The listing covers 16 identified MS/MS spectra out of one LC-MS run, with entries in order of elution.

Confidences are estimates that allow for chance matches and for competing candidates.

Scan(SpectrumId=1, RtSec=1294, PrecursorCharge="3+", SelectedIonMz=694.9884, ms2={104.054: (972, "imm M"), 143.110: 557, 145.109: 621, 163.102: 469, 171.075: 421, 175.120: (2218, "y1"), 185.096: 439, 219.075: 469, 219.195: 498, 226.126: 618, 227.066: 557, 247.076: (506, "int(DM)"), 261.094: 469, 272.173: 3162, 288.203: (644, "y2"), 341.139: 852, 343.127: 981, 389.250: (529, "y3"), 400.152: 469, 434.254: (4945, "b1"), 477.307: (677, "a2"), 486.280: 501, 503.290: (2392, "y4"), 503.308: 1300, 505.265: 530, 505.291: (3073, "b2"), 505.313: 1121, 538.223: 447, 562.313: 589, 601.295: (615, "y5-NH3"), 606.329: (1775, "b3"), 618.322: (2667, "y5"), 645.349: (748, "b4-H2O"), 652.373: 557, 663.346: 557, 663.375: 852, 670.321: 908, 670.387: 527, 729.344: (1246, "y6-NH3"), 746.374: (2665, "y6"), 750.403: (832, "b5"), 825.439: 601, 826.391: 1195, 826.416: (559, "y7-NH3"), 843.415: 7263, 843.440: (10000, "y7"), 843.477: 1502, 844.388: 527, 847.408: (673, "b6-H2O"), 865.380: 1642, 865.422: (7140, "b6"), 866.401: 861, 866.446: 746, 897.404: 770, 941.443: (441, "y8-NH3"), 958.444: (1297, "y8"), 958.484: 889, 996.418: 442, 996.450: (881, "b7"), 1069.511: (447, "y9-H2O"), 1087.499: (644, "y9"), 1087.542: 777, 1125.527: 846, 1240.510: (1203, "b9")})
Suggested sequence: (itraq8)-EATGSDMEDPQDNTLR
Certainty: near certain

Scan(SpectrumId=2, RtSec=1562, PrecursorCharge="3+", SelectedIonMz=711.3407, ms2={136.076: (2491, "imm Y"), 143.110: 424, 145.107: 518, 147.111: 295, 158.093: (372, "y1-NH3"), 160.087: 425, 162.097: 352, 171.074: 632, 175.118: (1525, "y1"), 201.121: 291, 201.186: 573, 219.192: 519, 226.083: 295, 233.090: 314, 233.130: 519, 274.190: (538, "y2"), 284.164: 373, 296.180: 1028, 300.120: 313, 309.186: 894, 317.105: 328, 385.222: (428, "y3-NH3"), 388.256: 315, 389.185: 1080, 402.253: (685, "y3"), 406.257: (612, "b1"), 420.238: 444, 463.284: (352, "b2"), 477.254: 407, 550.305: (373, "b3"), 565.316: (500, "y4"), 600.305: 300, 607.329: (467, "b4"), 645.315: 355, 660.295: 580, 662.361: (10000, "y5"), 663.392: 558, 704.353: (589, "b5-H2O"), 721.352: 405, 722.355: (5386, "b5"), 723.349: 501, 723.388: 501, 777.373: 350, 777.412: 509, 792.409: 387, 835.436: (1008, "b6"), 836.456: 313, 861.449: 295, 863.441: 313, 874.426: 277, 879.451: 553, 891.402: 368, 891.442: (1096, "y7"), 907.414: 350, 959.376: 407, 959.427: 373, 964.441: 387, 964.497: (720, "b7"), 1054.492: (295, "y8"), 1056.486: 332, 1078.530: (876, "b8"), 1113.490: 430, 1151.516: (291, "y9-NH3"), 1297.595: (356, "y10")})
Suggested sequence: (itraq8)-TGSGDIENYNDPYQVR
Certainty: near certain

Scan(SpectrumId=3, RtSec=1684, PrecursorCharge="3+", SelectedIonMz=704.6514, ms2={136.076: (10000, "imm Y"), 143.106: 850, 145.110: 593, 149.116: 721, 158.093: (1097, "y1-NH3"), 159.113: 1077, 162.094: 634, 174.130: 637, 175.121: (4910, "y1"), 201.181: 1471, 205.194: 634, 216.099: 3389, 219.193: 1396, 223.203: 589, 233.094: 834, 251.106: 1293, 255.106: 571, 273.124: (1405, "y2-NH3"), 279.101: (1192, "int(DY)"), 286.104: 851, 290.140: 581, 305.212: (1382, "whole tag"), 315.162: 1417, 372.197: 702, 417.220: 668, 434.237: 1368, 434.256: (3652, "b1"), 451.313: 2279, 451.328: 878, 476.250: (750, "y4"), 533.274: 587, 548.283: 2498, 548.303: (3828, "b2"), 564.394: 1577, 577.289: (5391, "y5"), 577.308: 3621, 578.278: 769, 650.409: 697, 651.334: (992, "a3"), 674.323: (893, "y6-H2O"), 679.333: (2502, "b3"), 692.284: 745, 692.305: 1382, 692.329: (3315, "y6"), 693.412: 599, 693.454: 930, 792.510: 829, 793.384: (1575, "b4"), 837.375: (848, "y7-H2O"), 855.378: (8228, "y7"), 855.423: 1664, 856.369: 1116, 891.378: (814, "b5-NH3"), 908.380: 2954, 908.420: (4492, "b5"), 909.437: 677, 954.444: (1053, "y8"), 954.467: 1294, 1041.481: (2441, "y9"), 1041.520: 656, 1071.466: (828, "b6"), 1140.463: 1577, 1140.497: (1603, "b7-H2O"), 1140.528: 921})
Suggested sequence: (itraq8)-ENMNDYSVYDTSVDR
Certainty: near certain

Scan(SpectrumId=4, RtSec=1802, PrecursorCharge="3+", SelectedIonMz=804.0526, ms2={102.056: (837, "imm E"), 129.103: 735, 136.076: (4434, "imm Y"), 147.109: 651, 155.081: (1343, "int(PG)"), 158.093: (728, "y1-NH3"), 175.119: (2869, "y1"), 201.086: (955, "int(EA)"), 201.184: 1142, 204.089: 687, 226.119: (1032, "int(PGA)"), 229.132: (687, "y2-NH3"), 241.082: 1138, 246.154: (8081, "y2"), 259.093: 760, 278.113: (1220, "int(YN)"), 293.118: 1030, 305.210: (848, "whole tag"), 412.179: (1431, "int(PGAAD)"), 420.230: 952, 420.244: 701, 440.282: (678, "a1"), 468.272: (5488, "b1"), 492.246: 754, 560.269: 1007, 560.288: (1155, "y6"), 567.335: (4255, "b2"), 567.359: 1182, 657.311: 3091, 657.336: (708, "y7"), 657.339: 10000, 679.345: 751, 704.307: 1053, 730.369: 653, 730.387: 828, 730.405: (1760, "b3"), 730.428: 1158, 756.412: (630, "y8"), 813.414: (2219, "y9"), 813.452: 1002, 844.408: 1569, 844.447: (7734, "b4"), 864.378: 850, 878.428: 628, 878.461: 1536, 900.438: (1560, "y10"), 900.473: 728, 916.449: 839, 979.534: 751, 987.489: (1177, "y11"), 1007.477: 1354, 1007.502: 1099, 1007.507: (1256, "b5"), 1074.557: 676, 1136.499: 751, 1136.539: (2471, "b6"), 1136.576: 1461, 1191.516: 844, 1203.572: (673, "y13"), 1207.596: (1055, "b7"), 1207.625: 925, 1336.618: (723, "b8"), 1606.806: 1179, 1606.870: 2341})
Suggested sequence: (itraq8)-YVYNYEAESSSGVPGAADAR
Certainty: near certain

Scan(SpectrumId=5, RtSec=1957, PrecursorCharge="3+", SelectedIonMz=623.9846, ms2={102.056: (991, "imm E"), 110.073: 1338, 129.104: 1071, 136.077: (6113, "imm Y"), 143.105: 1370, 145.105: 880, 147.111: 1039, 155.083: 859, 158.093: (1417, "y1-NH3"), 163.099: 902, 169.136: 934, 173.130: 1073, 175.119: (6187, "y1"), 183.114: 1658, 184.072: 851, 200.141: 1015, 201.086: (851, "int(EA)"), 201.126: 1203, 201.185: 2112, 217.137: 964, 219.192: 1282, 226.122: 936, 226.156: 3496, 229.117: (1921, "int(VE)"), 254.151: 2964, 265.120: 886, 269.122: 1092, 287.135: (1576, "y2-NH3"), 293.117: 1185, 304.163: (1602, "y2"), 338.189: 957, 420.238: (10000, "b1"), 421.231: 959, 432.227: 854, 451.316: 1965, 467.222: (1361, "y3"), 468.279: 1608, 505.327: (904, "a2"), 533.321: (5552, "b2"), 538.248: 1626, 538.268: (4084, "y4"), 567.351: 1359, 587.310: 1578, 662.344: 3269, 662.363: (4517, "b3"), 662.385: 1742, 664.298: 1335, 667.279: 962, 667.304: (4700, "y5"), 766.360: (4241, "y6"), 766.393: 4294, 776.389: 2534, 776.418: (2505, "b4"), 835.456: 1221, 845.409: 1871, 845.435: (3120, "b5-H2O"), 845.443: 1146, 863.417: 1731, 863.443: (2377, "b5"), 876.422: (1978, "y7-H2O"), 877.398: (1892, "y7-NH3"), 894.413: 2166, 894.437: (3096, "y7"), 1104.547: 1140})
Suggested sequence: (itraq8)-DLENSLQVEAYER
Certainty: near certain

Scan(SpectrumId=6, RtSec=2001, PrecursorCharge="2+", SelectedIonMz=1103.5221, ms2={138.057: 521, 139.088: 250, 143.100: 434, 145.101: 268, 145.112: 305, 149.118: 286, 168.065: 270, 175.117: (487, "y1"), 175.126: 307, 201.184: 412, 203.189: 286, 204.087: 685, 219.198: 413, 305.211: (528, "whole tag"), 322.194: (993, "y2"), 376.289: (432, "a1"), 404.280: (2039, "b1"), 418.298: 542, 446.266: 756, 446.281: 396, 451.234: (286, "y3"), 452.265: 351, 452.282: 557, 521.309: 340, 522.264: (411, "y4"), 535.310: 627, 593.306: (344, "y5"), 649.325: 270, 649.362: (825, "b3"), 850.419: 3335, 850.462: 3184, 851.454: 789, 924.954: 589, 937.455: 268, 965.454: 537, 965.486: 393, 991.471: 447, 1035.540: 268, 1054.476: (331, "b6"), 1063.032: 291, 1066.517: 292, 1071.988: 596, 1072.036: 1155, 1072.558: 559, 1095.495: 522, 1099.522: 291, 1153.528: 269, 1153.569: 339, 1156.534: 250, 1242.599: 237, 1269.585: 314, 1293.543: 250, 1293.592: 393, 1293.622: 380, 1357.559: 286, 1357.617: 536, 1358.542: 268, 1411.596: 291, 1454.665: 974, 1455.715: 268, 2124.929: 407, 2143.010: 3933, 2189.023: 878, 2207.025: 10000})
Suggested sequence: (itraq8)-VMNM(ox)EESTNGSLAAEFR
Certainty: very likely

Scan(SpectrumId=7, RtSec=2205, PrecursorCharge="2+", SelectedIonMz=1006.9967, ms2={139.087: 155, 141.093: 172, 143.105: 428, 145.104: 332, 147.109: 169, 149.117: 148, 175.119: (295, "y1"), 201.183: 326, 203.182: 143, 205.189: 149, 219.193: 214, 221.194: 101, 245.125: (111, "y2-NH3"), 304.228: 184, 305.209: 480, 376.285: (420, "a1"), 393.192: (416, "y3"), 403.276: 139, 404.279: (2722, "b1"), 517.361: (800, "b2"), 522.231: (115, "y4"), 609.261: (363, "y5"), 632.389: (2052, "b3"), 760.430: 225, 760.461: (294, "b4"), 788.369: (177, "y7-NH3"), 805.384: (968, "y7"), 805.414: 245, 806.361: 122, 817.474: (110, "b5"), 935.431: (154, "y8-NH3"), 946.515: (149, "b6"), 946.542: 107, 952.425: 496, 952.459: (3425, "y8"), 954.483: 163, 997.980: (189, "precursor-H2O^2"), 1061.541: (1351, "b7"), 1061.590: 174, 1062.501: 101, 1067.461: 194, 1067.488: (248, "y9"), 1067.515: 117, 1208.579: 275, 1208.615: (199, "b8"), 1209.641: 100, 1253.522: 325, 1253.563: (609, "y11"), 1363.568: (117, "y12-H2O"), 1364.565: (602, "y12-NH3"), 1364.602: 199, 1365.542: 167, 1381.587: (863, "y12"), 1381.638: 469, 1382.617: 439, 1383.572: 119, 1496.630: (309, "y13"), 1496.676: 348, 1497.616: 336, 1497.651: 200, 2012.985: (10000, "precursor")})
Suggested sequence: (itraq8)-VLDQGEDFPVSEMSR
Certainty: near certain

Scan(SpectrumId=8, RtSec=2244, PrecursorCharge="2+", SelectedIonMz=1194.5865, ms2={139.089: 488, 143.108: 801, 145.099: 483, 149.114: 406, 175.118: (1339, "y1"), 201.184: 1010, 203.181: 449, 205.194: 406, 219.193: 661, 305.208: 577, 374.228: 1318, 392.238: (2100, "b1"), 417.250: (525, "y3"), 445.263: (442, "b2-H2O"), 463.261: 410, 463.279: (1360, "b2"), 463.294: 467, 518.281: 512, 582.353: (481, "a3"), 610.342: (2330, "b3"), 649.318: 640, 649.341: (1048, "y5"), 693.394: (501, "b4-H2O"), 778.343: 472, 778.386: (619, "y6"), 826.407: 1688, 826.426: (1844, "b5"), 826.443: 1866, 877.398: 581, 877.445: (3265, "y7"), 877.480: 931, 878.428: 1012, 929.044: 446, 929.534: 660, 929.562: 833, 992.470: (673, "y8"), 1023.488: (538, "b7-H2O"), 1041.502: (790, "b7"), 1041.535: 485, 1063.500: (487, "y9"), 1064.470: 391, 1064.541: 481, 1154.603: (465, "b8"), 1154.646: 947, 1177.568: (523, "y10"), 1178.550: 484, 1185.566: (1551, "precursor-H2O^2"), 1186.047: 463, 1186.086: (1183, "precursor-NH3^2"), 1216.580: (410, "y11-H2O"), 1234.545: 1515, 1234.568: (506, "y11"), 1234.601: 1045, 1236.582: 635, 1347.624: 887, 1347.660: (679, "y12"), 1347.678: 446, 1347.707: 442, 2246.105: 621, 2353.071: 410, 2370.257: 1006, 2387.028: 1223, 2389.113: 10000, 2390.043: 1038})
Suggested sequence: (itraq8)-SAFTDSQLGNADVEMTLER
Certainty: near certain

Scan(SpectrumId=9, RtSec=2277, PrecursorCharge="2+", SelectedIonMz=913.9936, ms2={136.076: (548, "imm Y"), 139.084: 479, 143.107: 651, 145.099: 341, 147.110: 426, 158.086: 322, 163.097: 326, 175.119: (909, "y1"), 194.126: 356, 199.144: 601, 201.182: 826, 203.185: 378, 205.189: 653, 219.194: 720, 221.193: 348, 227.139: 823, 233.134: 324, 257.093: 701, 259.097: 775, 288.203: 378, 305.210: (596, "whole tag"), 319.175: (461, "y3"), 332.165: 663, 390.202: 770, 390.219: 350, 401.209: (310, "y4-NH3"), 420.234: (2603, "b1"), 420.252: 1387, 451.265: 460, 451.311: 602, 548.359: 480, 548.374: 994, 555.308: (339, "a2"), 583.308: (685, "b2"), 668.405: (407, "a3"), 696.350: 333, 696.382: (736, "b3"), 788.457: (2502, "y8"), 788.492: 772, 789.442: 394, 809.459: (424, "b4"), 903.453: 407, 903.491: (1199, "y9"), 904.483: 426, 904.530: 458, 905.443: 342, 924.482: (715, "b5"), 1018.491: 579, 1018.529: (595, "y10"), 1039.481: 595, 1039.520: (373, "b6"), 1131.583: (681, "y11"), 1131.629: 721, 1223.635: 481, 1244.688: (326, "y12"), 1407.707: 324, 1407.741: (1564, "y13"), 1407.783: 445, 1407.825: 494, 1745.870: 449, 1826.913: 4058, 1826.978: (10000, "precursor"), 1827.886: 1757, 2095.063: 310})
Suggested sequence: (itraq8)-DYLLDDGTLVVSGR
Certainty: near certain

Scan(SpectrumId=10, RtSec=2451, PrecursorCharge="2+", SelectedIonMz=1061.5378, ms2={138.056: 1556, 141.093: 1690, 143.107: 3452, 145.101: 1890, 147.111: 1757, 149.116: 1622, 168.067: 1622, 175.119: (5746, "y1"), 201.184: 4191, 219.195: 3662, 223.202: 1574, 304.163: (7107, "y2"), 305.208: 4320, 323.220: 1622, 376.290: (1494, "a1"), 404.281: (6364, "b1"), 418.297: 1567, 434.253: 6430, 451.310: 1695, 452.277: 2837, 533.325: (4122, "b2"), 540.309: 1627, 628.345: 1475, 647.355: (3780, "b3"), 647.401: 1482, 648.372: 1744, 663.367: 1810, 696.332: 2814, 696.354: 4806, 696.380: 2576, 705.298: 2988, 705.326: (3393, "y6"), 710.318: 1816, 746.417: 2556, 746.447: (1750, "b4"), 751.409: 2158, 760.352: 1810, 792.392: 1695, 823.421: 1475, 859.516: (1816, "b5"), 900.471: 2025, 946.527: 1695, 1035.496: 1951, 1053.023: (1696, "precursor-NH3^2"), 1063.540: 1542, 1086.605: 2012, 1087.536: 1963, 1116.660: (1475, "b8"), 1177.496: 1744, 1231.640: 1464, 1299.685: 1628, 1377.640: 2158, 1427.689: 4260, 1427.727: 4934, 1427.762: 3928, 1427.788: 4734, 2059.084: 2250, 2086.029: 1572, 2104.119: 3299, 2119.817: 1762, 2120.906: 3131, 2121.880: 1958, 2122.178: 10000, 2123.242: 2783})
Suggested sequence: (itraq8)-VENVLSGLGEDASNEER
Certainty: very likely

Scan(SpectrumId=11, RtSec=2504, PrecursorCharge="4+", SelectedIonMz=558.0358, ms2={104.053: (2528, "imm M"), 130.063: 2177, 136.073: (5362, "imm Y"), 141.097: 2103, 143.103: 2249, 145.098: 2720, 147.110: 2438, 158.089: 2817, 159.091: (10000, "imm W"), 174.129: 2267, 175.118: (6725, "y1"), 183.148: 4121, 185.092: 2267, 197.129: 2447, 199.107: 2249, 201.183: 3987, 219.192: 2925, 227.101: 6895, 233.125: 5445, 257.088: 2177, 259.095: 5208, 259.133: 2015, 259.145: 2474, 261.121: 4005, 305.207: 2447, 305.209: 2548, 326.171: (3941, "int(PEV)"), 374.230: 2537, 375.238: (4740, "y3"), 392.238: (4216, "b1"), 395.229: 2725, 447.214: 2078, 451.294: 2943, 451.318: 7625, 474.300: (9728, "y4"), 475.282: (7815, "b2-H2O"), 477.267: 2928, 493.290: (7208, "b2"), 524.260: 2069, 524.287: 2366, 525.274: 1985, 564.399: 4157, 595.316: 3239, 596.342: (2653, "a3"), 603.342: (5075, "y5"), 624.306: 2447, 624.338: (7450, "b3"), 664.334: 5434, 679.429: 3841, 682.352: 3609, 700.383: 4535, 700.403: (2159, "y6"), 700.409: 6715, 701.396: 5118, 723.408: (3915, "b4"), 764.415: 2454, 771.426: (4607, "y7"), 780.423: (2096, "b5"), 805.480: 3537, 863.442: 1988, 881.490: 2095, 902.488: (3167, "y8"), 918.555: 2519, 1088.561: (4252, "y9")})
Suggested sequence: (itraq8)-STMVGTPYWMAPEVVTR
Certainty: near certain

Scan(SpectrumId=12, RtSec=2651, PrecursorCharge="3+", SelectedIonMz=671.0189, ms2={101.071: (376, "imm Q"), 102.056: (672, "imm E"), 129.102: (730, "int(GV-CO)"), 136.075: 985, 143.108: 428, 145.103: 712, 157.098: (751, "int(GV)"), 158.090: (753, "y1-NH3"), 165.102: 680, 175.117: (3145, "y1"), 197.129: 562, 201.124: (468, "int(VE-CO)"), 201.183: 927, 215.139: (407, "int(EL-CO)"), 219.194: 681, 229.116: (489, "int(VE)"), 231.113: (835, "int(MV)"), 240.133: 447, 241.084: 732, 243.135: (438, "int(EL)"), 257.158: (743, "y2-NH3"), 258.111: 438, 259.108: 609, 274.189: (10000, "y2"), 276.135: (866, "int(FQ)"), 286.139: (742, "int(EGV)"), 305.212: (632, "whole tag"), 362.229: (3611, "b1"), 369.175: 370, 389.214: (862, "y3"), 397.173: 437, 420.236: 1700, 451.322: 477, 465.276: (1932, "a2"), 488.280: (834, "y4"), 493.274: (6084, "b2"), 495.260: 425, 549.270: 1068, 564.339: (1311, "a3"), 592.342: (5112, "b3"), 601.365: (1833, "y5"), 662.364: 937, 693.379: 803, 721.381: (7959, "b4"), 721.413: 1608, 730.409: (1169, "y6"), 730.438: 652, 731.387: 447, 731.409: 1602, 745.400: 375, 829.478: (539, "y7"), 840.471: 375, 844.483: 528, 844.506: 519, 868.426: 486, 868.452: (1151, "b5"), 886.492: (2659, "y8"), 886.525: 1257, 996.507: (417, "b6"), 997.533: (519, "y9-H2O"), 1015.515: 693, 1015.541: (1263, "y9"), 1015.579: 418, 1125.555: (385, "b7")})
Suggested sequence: (itraq8)-GMVEFQEGVELVDVR
Certainty: near certain

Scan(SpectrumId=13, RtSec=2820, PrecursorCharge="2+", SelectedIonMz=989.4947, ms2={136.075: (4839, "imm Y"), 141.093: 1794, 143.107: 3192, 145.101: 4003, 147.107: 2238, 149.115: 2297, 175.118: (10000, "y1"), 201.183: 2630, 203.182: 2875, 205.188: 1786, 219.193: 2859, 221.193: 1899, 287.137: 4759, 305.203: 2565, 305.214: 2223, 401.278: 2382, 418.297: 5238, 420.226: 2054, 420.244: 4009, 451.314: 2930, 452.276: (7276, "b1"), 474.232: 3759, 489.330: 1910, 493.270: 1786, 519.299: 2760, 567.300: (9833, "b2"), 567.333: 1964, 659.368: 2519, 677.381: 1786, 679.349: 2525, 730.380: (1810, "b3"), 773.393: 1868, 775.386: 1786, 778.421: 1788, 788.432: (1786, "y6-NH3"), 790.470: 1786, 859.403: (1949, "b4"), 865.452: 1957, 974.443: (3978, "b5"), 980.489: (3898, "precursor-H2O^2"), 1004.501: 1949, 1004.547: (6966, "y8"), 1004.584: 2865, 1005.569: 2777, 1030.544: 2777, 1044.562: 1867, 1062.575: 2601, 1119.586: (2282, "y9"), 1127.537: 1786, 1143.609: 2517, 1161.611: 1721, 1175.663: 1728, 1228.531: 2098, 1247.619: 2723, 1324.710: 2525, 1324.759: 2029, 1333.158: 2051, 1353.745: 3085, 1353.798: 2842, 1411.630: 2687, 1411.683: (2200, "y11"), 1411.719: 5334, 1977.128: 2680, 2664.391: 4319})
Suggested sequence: (itraq8)-FDYEDAQFQELLR
Certainty: near certain

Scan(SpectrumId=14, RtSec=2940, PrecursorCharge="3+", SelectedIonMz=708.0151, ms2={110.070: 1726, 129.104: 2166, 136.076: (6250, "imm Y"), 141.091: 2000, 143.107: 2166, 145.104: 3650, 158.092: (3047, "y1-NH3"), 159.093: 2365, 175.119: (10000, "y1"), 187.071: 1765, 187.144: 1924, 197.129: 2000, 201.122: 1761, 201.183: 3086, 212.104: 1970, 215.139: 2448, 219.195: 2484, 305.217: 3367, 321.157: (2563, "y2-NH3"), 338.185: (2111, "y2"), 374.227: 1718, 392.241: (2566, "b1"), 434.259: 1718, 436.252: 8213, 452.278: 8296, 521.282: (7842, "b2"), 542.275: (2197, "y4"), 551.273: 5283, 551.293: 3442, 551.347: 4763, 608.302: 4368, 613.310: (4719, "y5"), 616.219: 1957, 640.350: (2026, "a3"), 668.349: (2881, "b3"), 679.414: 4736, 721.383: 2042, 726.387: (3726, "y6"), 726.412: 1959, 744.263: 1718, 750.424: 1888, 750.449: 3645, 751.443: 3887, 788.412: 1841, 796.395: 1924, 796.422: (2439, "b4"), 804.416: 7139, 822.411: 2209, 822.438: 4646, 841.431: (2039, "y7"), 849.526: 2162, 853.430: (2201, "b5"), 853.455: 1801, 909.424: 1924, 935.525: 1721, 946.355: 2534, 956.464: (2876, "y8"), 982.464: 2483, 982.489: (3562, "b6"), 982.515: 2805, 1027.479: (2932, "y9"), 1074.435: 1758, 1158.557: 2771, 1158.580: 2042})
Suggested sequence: (itraq8)-SEFQGELADDLAGFYR
Certainty: near certain

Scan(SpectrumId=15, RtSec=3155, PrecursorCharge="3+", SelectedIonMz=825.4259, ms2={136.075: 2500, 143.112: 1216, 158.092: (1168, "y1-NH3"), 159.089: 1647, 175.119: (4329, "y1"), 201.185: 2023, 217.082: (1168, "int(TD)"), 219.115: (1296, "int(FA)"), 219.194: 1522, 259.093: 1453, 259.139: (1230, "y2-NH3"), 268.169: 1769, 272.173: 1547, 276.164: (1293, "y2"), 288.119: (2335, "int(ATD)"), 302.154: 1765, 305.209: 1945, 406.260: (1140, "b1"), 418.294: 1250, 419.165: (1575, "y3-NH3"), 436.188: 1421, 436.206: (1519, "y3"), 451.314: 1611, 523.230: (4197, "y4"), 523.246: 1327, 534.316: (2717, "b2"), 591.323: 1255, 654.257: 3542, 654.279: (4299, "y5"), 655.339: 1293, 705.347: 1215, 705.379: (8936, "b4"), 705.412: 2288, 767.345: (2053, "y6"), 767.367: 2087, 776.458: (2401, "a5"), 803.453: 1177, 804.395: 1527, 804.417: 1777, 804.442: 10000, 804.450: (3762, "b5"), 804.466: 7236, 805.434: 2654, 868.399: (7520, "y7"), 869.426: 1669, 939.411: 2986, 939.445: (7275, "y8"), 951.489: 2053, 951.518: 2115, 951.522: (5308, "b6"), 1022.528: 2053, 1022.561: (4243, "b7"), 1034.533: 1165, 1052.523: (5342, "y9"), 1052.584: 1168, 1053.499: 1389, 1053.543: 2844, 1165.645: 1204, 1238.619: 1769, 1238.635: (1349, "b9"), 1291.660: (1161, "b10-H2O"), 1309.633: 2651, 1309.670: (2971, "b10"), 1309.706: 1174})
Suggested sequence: (itraq8)-TQGNVFATDAILATLMSC(cam)TR
Certainty: near certain

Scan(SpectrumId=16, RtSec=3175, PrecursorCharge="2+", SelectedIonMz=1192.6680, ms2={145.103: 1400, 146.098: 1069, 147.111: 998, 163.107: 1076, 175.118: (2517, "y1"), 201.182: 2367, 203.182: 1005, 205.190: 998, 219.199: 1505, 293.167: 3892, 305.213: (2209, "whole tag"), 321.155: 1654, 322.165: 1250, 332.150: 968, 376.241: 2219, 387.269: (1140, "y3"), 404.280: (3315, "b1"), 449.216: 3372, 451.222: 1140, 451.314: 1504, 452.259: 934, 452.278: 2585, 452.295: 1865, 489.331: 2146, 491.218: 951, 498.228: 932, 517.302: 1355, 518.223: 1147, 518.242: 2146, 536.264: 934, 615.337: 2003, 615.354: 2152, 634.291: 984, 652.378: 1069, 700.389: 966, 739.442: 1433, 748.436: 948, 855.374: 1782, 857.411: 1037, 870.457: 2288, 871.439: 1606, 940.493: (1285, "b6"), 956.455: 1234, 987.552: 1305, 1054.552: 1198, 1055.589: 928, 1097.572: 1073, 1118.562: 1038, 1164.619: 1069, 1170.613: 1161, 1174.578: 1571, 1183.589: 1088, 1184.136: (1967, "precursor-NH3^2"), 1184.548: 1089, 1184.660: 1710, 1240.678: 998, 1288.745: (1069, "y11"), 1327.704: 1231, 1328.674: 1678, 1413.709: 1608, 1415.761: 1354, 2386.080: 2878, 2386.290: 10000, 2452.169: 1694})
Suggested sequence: (itraq8)-VFSSSQGVEQVVLGLYIVR
Certainty: very likely

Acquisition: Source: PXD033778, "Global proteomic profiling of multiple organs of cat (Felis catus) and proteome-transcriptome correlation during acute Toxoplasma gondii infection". Sampled organism(s): Felis catus. Cats were orally infected with Toxoplasma gondii PRU cysts or given PBS, and six organs were harvested on day 7 post-infection. iTRAQ 8-plex proteomics compared infected and control cats in each organ. Experimental condition: time: 7 days post-infection. Protein cleavage by trypsin. Acquired on TripleTOF 5600.